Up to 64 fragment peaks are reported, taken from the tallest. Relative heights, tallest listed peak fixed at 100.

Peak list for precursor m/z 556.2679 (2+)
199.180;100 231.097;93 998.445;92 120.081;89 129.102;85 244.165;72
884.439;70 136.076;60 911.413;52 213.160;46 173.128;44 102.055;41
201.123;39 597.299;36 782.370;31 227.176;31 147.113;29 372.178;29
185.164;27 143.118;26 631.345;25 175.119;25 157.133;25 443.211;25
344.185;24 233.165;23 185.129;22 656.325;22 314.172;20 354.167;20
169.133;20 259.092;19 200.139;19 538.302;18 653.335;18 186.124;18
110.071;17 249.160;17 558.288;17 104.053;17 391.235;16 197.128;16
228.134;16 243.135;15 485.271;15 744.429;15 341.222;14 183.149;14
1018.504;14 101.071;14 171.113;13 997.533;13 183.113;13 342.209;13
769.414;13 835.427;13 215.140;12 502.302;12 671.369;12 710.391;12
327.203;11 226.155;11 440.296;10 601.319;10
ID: ISEEDFFPK
ID confidence: 50%
Not ruled out: LSEEDFFPK, 50%
I/L variants: identical fragment masses.
Ion assignments (best match):
199.180;100 [unknown] 231.097;93 [unknown] 998.445;92 [y8] 120.081;89 [Imm-F] 129.102;85 [y1-H2O] 244.165;72 [y2]
884.439;70 [unknown] 136.076;60 [unknown] 911.413;52 [y7] 213.160;46 [unknown] 173.128;44 [a2] 102.055;41 [Imm-E]
201.123;39 [b2] 597.299;36 [unknown] 782.370;31 [y6] 227.176;31 [unknown] 147.113;29 [y1] 372.178;29 [unknown]
185.164;27 [unknown] 143.118;26 [unknown] 631.345;25 [unknown] 175.119;25 [unknown] 157.133;25 [unknown] 443.211;25 [unknown]
344.185;24 [unknown] 233.165;23 [unknown] 185.129;22 [unknown] 656.325;22 [unknown] 314.172;20 [unknown] 354.167;20 [unknown]
169.133;20 [unknown] 259.092;19 [unknown] 200.139;19 [unknown] 538.302;18 [y4] 653.335;18 [y5] 186.124;18 [unknown]
110.071;17 [unknown] 249.160;17 [unknown] 558.288;17 [unknown] 104.053;17 [unknown] 391.235;16 [y3] 197.128;16 [unknown]
228.134;16 [unknown] 243.135;15 [unknown] 485.271;15 [unknown] 744.429;15 [unknown] 341.222;14 [unknown] 183.149;14 [unknown]
1018.504;14 [unknown] 101.071;14 [unknown] 171.113;13 [unknown] 997.533;13 [unknown] 183.113;13 [b2-H2O] 342.209;13 [unknown]
769.414;13 [unknown] 835.427;13 [unknown] 215.140;12 [unknown] 502.302;12 [unknown] 671.369;12 [unknown] 710.391;12 [unknown]
327.203;11 [unknown] 226.155;11 [y2-H2O] 440.296;10 [unknown] 601.319;10 [unknown]

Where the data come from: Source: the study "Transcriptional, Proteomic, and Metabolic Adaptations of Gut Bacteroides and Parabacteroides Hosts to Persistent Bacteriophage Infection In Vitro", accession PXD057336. Enzymatic digestion was performed using trypsin. Acquisition details: instrument Orbitrap Exploris 480, fragmentation HCD.